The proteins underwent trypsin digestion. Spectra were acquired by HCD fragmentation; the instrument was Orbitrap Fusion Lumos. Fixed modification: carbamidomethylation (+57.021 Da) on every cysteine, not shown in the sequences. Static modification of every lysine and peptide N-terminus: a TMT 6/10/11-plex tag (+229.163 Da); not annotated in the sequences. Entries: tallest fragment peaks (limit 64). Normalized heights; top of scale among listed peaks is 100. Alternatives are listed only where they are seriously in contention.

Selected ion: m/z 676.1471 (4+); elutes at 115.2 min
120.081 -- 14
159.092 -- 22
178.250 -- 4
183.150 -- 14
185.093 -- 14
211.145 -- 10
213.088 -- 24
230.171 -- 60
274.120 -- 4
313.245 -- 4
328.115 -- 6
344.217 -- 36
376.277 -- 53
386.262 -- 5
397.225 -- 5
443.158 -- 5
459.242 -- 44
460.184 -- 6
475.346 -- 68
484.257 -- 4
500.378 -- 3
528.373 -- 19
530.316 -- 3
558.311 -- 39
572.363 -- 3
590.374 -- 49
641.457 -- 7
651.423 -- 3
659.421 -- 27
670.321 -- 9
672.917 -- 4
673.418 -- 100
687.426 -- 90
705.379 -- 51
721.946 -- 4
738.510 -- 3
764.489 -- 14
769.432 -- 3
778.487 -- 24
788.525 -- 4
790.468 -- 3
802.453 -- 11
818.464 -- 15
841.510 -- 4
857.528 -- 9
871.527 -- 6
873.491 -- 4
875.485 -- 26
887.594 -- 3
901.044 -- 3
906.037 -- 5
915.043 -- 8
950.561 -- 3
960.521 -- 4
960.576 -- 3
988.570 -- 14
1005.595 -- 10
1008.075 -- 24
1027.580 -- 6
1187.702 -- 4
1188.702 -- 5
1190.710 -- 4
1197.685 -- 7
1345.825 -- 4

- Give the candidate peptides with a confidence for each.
  1. NDVFLGLKPLWSADPDVK - high, 99%

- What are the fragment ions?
  y1+ = 376.277; y2+ = 475.346; y3+ = 590.374; y4+ = 687.426; y5+ = 802.453; y6+ = 873.491; y7+ = 960.521; b1+ = 344.217; b2+ = 459.242; b3+ = 558.311; b4+ = 705.379; b5+ = 818.464; b6+ = 875.485; b7+ = 988.570; b8+ = 1345.825; b8++ = 673.418; b9++ = 721.946; b10++ = 778.487; b11++ = 871.527; b12++ = 915.043; b13++ = 950.561; b14++ = 1008.075; y3-H2O+ = 572.363; b12-H2O++ = 906.037; a3+ = 530.316; a5+ = 790.468; a7+ = 960.576; PL-CO internal = 183.150; DP-CO internal = 185.093; PL internal = 211.145; DP internal = 213.088; WS internal = 274.120; DPD internal = 328.115; PLW internal = 397.225; WSAD internal = 460.184; PLWS internal = 484.257; GLK internal = 528.373; LGLK internal = 641.457; PLWSAD internal = 670.321; immonium F = 120.081; immonium W = 159.092; cleaved tag = 230.171

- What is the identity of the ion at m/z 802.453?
  m/z 802.453 is identified as y5+, representing the last 5 residues (DPDVK), charge 1+.

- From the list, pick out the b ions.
  b1, b2, b3, b4, b5, b6, b7, b8, b9, b10, b11, b12, b13 and b14.